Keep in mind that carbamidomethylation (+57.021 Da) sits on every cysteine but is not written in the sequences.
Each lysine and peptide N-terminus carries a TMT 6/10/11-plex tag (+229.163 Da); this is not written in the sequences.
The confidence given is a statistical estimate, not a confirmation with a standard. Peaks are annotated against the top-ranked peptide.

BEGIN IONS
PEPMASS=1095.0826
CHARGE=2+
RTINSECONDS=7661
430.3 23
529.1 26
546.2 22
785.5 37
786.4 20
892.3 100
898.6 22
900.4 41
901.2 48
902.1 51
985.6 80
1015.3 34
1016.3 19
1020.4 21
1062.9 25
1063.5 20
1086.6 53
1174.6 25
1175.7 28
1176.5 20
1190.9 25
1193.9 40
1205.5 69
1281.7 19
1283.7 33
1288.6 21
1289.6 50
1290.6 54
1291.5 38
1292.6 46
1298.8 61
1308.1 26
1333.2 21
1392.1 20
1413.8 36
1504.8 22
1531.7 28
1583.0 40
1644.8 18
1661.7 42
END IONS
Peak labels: 900.4 (y7), 1015.3 (y8), 1291.5 (y10), 785.5 (b5), 898.6 (b6), 1174.6 (b8), 1289.6 (b9), 786.4 (b5 isotope), 1016.3 (y8 isotope)
What it could be:
#1 ITNQVIYLN(+0.98)PPIEECR, probability 45%
#2 ITNQVIYLNPPIEECR at M+1, probability 5%
Precursor neutral mass: 2188.151 Da

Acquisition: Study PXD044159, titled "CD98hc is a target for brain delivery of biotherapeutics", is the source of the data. The biological source of the sample is Homo sapiens. Cleavage enzyme: trypsin. The instrument was Orbitrap Fusion, and the fragmentation method was CID. MS2 resolution: low (0.5 m/z tolerance).